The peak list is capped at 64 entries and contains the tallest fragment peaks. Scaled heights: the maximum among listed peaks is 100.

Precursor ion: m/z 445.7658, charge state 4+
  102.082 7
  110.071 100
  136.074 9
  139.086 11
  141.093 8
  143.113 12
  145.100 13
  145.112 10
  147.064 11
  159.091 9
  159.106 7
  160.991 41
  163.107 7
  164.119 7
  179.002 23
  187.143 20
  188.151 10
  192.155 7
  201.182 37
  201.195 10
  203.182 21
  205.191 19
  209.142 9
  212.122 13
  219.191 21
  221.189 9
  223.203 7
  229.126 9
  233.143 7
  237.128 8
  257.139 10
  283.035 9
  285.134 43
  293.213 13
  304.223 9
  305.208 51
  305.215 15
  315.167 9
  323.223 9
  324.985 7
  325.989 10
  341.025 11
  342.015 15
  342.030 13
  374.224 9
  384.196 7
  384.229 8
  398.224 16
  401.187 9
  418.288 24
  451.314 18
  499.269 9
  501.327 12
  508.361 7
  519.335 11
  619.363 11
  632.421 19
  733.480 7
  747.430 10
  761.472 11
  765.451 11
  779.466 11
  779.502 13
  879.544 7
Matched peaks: y1+ = 451.314, y4+ = 765.451, b1+ = 418.288, b2+ = 519.335, b3+ = 632.421, b4+ = 779.502, y3-NH3+ = 619.363, y4-H2O+ = 747.430, y4-H2O++ = 374.224, b2-H2O+ = 501.327, b4-H2O+ = 761.472, int FHV = 384.196, imm H = 110.071, cleaved tag = 305.208
Assignment: (+304.21)-LTLFHVEQGK(+304.21)
Confidence in the match: near certain
Runners-up: none
PTMs: an iTRAQ 8-plex tag on the N-terminus and an iTRAQ 8-plex tag on K10
Theoretical neutral mass: 1779.0504 Da
Cleavages seen: 6 of 9
Precursor neutral mass: 1779.034 Da

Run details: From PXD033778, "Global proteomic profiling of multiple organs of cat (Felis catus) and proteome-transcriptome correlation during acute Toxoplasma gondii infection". The analysed material came from Felis catus. Proteolysis: trypsin. Acquisition instrument: TripleTOF 5600.